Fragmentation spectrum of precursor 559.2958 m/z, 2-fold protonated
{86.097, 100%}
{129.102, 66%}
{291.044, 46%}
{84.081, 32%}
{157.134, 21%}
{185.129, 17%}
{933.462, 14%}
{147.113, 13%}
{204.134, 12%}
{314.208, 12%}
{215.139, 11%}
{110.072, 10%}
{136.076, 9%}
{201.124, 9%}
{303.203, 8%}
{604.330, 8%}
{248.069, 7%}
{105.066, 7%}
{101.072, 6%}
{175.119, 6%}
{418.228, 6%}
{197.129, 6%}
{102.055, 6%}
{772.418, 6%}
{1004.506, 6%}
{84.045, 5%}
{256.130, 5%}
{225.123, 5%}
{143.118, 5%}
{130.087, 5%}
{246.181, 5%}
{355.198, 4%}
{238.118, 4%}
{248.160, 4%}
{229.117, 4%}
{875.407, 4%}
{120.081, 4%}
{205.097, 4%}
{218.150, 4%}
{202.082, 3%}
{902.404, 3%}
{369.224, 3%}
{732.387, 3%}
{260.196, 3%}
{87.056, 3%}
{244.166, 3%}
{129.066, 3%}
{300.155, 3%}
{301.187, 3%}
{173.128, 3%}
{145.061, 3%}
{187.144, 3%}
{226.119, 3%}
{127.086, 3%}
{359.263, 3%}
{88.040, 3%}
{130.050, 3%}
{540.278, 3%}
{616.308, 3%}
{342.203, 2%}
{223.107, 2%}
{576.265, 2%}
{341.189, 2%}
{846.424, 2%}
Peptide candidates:
#1 IASNQSVDVGK (0.99)
Modifications: none
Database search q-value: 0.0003
Protein: Gag protein (Q61541)
Protein positions: 22-32
Organism: Mus musculus
Measured neutral mass: 1116.577 Da
Order not fixed by the main ion series: S6-V7
Peak identities:
  84.045 imm(Q-NH3)
  84.081 imm(K-NH3)
  86.097 imm(L/I)
  87.056 imm(N)
  88.040 imm(D)
  101.072 imm(Q)
  129.102 y1-H2O
  130.087 y1-NH3
  147.113 y1
  157.134 a2
  185.129 b2
  204.134 y2
  244.166 a3
  303.203 y3
  418.228 y4
  604.330 y6
  732.387 y7
  846.424 y8
  933.462 y9
  1004.506 y10

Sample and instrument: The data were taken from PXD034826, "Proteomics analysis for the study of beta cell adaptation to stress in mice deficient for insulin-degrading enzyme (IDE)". The sample was obtained from Mus musculus. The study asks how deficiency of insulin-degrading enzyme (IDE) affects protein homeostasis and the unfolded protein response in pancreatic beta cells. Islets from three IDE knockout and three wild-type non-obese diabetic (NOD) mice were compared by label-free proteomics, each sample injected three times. Recorded for this sample: strain: NOD; material: pancreatic islets. Enzyme used for proteolysis: trypsin. Tandem mass spectra were obtained on timsTOF. The software merged each recognised isotope cluster into one peak at charge 1.